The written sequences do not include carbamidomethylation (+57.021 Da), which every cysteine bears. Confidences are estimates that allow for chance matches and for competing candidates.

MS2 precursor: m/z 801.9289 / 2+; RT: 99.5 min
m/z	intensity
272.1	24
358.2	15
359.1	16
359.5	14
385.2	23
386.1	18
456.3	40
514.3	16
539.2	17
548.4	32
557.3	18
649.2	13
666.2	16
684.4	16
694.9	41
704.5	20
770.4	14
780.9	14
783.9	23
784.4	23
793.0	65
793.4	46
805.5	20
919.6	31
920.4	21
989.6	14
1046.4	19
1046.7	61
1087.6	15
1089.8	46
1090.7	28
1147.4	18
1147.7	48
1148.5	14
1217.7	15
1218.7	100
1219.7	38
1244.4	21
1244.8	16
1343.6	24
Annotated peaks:
ion	m/z
a4	358.2
b5	514.3
y4	548.4
b7	684.4
y6	704.5
a8	770.4
prec-H2O²⁺	793.0
y7	805.5
y8	919.6
y8 13C	920.4
y10	1089.8
y10 13C	1090.7
y11	1217.7
Candidates, best first:
1) GNDVQGLNTGVFLLR 90%
Intensity explained: 32%; Taxon: Prymnesium parvum

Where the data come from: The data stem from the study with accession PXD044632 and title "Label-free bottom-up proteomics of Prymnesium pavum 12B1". The sample was prepared from Prymnesium parvum. Experimental condition: strain: 12B1; material: lyophilized cell pellet; extract: tryptic peptides (urea/SDS lysate). Peptides were generated by digestion with trypsin. How were the spectra acquired? On Orbitrap Fusion, using CID. MS2 resolution: low (0.5 m/z tolerance).